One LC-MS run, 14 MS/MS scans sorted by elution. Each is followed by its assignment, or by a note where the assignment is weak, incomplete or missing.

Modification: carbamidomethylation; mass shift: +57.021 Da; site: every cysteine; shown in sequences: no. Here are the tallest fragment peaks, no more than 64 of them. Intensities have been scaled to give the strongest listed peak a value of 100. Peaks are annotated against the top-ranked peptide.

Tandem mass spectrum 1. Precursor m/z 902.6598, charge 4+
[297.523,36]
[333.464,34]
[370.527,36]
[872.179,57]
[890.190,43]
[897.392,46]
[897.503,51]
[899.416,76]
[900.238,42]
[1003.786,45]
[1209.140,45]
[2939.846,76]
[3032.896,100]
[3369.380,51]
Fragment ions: -
Best candidate: none found

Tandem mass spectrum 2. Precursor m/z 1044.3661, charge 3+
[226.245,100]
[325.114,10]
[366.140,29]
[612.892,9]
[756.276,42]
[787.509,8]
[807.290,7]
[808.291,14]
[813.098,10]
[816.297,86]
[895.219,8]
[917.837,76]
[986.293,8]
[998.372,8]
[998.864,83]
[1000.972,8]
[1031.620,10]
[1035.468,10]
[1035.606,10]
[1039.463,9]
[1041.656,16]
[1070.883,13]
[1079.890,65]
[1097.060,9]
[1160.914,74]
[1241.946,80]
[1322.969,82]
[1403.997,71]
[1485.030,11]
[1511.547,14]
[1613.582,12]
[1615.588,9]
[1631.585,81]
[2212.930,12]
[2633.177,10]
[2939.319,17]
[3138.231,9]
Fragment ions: -
Best candidate: not identified

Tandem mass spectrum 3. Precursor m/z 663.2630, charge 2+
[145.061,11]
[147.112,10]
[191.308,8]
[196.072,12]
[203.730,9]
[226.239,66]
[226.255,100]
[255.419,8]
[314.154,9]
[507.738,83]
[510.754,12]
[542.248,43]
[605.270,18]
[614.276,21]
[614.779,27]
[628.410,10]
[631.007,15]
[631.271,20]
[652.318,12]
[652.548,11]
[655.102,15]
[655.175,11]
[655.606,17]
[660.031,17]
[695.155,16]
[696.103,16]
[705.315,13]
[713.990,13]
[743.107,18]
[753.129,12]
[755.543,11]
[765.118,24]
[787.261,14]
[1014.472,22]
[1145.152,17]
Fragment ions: -
Best candidate: no peptide assigned

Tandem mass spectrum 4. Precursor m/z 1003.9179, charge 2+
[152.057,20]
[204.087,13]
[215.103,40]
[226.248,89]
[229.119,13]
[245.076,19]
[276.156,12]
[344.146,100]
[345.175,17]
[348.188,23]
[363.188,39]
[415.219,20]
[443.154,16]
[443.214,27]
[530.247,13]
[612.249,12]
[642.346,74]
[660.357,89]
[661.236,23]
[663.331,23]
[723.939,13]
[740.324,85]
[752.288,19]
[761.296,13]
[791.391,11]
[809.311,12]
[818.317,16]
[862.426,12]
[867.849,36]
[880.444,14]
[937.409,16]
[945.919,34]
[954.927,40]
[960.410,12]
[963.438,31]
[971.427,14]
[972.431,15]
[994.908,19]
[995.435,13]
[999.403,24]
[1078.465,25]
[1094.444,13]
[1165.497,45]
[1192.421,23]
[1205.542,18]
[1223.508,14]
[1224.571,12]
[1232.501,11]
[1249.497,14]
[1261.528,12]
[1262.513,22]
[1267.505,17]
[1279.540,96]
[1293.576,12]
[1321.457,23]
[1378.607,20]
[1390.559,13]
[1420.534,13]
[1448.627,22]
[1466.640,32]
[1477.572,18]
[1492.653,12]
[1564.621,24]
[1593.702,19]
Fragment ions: -
Best candidate: no confident match

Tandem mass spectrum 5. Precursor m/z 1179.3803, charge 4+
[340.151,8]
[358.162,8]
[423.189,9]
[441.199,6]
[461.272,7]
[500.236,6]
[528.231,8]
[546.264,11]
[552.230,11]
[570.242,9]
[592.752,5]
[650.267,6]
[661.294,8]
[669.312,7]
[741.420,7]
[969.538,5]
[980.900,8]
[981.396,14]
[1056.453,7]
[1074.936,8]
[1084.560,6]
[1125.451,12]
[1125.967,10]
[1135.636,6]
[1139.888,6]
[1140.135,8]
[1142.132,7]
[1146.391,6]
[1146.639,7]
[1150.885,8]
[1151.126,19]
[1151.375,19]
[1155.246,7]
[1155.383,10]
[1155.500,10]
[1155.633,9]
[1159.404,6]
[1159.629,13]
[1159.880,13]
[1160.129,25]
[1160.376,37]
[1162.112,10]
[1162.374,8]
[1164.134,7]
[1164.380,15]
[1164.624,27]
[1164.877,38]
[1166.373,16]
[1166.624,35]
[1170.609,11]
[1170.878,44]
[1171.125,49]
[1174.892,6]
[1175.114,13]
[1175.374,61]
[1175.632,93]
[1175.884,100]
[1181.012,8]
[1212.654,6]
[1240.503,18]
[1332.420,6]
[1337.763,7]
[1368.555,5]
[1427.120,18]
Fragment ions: -
Best candidate: no reliable match

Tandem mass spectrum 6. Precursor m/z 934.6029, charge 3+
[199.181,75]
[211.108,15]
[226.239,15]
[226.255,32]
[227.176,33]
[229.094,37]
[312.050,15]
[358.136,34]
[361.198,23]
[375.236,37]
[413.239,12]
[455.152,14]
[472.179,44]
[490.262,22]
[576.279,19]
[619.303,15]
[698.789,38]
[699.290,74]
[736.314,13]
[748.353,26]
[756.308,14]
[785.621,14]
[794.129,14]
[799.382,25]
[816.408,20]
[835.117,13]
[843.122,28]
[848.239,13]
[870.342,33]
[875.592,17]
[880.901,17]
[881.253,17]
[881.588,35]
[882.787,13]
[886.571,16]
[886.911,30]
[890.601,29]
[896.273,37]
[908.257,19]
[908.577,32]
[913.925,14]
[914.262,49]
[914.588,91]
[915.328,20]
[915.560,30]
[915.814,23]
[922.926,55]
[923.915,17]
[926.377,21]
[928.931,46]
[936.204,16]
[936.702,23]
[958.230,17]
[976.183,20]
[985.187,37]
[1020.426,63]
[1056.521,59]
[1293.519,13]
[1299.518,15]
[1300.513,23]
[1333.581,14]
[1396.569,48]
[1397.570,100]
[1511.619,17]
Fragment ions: -
Best candidate: no peptide assigned

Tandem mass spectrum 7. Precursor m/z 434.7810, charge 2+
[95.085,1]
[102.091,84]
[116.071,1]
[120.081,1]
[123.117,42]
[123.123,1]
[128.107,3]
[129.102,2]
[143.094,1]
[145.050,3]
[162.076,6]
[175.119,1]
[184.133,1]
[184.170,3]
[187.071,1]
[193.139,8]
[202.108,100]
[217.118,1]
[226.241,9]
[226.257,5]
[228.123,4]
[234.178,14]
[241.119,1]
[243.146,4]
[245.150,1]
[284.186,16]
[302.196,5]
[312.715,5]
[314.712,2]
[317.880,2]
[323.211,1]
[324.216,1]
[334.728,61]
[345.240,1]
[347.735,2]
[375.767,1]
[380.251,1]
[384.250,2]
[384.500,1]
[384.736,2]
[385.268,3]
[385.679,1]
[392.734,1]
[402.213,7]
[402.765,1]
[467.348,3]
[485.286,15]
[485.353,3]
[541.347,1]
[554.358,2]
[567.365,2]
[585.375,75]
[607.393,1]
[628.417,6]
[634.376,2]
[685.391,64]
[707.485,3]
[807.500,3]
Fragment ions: -
Best candidate: no peptide assigned

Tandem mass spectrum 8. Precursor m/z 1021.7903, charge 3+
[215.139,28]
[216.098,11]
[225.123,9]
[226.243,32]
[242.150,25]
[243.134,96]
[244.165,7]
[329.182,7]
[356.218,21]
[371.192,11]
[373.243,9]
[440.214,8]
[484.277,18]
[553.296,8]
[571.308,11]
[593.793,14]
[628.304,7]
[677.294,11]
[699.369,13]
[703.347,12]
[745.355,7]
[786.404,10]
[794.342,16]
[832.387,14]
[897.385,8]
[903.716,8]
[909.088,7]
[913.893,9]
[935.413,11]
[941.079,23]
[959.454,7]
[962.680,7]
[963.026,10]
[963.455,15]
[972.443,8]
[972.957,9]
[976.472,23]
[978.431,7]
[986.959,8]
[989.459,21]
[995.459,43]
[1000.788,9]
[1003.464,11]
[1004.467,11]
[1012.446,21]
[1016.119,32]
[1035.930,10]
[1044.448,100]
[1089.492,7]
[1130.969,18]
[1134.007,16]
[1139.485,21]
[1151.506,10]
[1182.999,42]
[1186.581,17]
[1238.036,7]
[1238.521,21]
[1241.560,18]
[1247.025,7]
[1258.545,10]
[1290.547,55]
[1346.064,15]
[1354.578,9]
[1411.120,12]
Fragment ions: -
Best candidate: no confident match

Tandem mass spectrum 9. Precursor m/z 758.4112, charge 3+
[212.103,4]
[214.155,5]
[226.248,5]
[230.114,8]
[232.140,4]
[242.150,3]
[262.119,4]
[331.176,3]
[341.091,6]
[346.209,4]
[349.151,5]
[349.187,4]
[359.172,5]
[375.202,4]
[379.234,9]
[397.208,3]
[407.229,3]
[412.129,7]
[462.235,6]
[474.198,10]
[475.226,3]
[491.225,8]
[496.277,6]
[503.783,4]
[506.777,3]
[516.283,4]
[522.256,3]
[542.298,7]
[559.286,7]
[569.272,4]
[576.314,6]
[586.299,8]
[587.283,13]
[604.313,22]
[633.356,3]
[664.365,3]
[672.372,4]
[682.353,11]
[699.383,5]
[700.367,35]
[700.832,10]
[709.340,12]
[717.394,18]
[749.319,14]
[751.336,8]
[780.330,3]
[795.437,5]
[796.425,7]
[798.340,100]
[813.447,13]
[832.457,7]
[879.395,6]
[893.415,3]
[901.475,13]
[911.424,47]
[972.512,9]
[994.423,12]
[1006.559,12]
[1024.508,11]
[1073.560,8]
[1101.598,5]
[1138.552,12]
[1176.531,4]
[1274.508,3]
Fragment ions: 212.103: b3-H2O+, 230.114: b3+, 462.235: y4+, 542.298: b11-H2O++, 717.394: y7+, 1101.598: b11+
Best candidate: ATGSKVRAAQMEVQVAAIAVCL, low

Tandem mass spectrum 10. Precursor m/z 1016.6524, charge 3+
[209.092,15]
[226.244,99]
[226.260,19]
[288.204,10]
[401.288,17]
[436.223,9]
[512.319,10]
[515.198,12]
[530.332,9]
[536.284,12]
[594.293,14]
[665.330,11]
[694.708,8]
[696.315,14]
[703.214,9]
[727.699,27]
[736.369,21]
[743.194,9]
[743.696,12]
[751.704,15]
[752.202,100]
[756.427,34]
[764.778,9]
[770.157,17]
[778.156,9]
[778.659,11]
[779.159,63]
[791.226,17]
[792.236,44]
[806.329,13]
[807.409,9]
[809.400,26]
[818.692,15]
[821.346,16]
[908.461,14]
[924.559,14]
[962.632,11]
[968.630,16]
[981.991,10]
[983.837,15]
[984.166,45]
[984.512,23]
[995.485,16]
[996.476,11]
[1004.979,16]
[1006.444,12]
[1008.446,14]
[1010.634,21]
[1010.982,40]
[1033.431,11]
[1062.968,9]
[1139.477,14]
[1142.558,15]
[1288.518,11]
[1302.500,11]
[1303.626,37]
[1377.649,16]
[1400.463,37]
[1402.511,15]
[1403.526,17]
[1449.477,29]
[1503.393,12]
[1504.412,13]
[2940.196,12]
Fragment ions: -
Best candidate: unknown

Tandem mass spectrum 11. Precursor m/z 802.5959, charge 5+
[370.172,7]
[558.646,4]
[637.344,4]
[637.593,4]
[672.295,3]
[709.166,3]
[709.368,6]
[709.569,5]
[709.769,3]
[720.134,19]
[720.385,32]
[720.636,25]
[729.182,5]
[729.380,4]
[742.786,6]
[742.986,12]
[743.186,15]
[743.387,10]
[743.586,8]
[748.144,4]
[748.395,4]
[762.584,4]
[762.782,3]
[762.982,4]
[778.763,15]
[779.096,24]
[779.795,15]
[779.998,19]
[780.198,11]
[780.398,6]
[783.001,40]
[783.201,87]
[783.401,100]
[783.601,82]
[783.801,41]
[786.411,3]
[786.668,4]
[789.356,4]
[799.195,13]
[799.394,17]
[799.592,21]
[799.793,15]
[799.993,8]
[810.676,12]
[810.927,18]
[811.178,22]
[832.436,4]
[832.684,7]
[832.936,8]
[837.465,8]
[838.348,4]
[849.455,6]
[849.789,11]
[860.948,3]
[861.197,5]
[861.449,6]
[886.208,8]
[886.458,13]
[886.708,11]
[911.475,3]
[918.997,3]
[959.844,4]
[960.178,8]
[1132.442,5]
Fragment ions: -
Best candidate: unidentified

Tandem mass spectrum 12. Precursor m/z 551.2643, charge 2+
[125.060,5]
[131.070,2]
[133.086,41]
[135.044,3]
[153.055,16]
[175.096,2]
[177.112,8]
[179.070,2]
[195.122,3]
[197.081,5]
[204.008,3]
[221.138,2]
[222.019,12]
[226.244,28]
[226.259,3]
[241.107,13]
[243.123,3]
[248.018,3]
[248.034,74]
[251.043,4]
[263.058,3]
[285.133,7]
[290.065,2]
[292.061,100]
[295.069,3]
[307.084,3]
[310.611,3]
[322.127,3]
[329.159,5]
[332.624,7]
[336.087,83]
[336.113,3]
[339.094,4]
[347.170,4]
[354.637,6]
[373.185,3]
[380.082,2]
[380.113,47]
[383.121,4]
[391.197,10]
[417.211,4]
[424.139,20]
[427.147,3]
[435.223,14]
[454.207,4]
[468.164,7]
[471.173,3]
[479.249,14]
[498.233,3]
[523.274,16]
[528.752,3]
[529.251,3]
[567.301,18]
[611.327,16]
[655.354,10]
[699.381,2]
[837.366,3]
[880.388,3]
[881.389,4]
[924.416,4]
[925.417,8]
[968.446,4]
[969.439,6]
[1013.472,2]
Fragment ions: -
Best candidate: unidentified

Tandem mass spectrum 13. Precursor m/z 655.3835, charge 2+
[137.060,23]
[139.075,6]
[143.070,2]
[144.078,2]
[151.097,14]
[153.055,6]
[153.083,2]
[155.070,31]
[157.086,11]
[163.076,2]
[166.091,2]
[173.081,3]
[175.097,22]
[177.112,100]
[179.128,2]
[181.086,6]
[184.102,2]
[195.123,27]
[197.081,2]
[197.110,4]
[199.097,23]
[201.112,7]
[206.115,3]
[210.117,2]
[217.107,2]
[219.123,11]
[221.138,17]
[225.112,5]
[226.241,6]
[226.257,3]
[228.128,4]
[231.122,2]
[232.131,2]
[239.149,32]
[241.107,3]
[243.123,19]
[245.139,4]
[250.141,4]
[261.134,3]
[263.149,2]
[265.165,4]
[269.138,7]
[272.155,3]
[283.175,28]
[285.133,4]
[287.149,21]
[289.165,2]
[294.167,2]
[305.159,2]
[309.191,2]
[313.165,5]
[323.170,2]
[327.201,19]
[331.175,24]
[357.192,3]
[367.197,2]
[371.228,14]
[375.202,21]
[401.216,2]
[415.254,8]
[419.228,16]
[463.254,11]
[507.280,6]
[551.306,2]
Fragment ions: -
Best candidate: unassigned

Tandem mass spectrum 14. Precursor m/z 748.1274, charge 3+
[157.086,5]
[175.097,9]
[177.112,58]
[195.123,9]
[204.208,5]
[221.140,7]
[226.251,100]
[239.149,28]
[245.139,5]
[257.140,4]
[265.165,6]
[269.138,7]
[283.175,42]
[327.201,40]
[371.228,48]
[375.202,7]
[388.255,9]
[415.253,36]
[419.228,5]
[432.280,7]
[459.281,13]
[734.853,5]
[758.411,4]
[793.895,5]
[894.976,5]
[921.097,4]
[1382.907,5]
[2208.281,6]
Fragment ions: -
Best candidate: no confident match

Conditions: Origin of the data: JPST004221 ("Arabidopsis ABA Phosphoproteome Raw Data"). The sample originates from Arabidopsis thaliana. Phosphopeptides enriched by HAMMOC (hydroxy acid-modified metal oxide chromatography); label-free quantification by data-dependent acquisition on a Q Exactive. Sample conditions: strain: Col-0; genotype: wild type; material: shoot; treatment: abscisic acid (ABA); dose: 50 µM; time: 90 min; extract: phosphopeptide enrichment (HAMMOC). Digestion was done with trypsin. MS/MS on Q Exactive, fragmentation by HCD.